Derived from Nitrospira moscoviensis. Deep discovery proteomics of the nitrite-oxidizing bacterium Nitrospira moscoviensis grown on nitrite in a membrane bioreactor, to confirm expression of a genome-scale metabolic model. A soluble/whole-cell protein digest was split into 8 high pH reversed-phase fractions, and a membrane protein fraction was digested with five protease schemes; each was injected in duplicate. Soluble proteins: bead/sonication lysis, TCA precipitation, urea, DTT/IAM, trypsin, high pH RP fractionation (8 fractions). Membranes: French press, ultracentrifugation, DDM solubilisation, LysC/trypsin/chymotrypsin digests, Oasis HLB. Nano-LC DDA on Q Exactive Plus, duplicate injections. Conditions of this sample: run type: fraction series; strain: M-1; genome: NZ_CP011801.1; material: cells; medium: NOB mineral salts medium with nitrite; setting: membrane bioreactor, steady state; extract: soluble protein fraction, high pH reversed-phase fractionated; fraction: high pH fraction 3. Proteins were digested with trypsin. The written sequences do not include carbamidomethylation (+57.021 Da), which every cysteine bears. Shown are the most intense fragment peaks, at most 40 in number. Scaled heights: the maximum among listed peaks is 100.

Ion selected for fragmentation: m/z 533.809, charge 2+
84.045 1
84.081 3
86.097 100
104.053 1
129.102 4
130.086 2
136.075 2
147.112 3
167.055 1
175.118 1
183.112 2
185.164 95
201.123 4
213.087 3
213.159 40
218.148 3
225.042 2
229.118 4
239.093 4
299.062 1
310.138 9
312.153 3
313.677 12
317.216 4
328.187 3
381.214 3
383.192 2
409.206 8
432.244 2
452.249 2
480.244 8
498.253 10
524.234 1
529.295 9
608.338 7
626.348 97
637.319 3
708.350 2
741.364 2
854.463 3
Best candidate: IVLDPPDVAK, probability 99%
Modifications: none | Calculated mass: 1065.6070 Da | Explained intensity: 92% | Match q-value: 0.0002
Fragment annotation: 86.097: immonium L/I, 626.348: y6, 185.164: a2, 213.159: b2, 313.677: y6++, 529.295: y5, 310.138: internal DPP, 409.206: internal PPDV, 480.244: internal PPDVA, 608.338: y6-H2O, 317.216: y3, 201.123: y2-NH3, 229.118: internal LD, 129.102: y1-H2O, 854.463: y8, 147.112: y1, 213.087: internal DP, 84.081: immonium K-NH3, 312.153: internal PDV, 218.148: y2, 328.187: internal VLD, 432.244: y4, 383.192: internal PDVA, 130.086: y1-NH3